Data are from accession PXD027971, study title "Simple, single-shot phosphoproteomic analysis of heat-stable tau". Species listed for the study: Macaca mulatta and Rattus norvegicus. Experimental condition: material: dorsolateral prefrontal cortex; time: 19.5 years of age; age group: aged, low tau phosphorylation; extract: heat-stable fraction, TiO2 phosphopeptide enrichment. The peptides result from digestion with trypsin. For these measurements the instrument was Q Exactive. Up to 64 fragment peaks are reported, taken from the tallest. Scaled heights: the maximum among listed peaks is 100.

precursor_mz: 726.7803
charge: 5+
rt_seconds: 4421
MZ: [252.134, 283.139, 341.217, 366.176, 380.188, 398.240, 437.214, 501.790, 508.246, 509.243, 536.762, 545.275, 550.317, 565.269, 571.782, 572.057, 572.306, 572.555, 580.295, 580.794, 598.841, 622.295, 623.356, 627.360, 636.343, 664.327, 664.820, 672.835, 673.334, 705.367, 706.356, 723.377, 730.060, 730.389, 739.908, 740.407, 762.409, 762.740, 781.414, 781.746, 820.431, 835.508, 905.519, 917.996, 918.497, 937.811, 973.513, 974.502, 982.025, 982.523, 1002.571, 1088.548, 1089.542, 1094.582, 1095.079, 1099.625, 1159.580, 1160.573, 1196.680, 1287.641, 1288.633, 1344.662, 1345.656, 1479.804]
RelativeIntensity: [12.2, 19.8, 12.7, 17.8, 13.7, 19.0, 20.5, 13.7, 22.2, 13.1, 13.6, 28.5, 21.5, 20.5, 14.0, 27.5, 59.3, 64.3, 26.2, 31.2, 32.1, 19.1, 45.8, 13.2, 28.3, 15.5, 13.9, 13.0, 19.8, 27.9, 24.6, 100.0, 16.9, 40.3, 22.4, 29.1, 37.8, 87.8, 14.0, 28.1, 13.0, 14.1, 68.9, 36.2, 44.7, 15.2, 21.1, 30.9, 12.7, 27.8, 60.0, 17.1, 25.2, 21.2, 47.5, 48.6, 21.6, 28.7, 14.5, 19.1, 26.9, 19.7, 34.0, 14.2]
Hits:
1) KPQGPQSPPGNAQGPPQQGGNKPQGPPPPGKPQGPPK at M+1 - low, 55%
2) KPQGPQSPPGNAQGPPQQGGNKPQ(deam)GPPPPGKPQGPPK - very low, 10%
3) KPQGPQSPPGNAQGPPQQGGN(deam)KPQGPPPPGKPQGPPK - very low, 10%
4) KPQGPQSPPGNAQGPPQQ(deam)GGNKPQGPPPPGKPQGPPK - very low, 5%
5) another sequence or form - very low, 20%
Neutral mass: 3628.865 Da (M+1 peak)
Fragment matches (top candidate): 252.13 (int. PPG); 283.14 (int. PQG); 341.22 (y3); 366.18 (int. PPGN); 398.24 (y4); 437.21 (int. PPGNA); 501.79 (y10++); 550.32 (y11++); 565.27 (int. PPGNAQ); 571.78 (b12-NH3++); 580.30 (b12++); 580.79 (b12++ iso1); 598.84 (y12++); 623.36 (y6); 636.34 (b6); 664.33 (b14-NH3++); 672.84 (b14++); 673.33 (b14++ iso1); 705.37 (b7-H2O); 706.36 (b7-NH3); 723.38 (b7); 730.06 (y22+++); 730.39 (y22+++ iso1); 739.91 (y15++); 740.41 (y15++ iso1); 762.41 (y23+++); 762.74 (y23+++ iso1); 781.41 (y24+++); 781.75 (y24+++ iso1); 820.43 (b8); 905.52 (y9); 918.00 (y19++); 918.50 (y19++ iso1); 973.51 (y20-NH3++); 974.50 (b10); 982.03 (y20++); 982.52 (y20++ iso1); 1002.57 (y10); 1088.55 (b11); 1094.58 (y22++); 1095.08 (y22++ iso1); 1099.63 (y11); 1159.58 (b12); 1196.68 (y12); 1287.64 (b13); 1344.66 (b14); 1345.66 (b14 iso1)